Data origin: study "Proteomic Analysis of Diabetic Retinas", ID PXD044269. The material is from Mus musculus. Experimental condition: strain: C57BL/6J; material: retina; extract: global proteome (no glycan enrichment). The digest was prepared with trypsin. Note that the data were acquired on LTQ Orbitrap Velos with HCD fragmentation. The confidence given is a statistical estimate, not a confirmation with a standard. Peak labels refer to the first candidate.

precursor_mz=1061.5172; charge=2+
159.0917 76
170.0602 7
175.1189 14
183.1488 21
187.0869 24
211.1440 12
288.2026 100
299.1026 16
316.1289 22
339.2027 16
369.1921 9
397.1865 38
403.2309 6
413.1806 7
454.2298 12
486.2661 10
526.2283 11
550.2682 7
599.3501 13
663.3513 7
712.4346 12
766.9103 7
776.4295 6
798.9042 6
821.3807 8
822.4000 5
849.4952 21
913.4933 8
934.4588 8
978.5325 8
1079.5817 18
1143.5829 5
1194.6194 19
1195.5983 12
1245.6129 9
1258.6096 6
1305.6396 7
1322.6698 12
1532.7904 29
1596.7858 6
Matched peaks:
175.1189,y1
288.2026,y2
403.2309,y3
550.2682,y4
663.3513,y5
776.4295,y6
913.4933,y7
1143.5829,y9
1258.6096,y10
1596.7858,y13
798.9042,y13(2+)
397.1865,b3
526.2283,b4
486.2661,y4-CH4SO
599.3501,y5-CH4SO
712.4346,y6-CH4SO
849.4952,y7-CH4SO
978.5325,y8-CH4SO
1079.5817,y9-CH4SO
1322.6698,y11-CH4SO
766.9103,y13-CH4SO(2+)
369.1921,a3
183.1488,internal PL-CO
211.1440,internal PL
316.1289,internal WE
339.2027,internal PLQ
413.1806,internal WEP
454.2298,internal PLQD
159.0917,Imm-W
ID: (-17.03)-QVWEPLQDTEHLIM(+15.99)DLR
Conf.: 0.99
Lower-ranked matches: none close
Modified residues: cyclisation to pyroglutamate on the N-terminus and oxidation on M14 | Intensity explained: 77% | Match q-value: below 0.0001 | Taxon: Mus musculus | Order not fixed by the main ion series: Q1-W3, P5-Q7, T9-E10